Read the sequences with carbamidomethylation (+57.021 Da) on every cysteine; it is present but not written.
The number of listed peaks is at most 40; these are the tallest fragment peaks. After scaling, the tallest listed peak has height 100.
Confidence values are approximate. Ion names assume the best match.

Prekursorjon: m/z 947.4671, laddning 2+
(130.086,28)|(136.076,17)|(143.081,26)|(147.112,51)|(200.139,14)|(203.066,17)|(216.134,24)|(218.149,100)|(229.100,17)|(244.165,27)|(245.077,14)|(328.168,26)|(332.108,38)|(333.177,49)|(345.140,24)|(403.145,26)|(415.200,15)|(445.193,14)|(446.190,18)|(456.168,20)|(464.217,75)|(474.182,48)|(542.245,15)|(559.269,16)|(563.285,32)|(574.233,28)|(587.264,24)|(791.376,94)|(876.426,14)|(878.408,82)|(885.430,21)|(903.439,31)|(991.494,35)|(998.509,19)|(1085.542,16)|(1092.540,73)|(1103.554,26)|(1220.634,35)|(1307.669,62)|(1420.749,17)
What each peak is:
m/z 130.086: y1-NH3
m/z 143.081: b2
m/z 147.112: y1
m/z 200.139: y2-H2O
m/z 203.066: SD internal
m/z 216.134: SK internal
m/z 218.149: y2
m/z 229.100: PM internal
m/z 245.077: DE internal
m/z 328.168: PMV internal
m/z 332.108: SDE internal
m/z 333.177: y3
m/z 345.140: b4
m/z 403.145: ASDE internal
m/z 415.200: SPMV internal
m/z 445.193: SDEL internal
m/z 446.190: a5
m/z 456.168: b5-H2O
m/z 464.217: y4
m/z 474.182: b5
m/z 559.269: a6
m/z 563.285: y5
m/z 574.233: PMVMD internal
m/z 587.264: b6
m/z 791.376: y7
m/z 876.426: y16²⁺
m/z 878.408: y8
m/z 885.430: b9-H2O
m/z 903.439: b9
m/z 991.494: y9
m/z 998.509: b10-H2O
m/z 1085.542: b11-H2O
m/z 1092.540: y10
m/z 1103.554: b11
m/z 1220.634: y11
m/z 1307.669: y12
m/z 1420.749: y13
Candidate sequences:
#1 AASDELSKTISPMVMDAK (0.99)
PTMs: none
Chemical formula: C79H136N20O29S2
Calculated monoisotopic mass: 1892.9224 Da
Mass error: -1.4 ppm
Matched intensity: 96%
Precursor neutral mass: 1892.920 Da
Order not shown by the fragments: S3-D4, P12-M13

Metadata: Species sampled: Homo sapiens. Conditions of this sample: clinical group: rheumatoid arthritis; material: CD14+ monocytes; method: LC-MS/MS Q Exactive. Cleavage enzyme: trypsin. MS/MS fragmentation: HCD.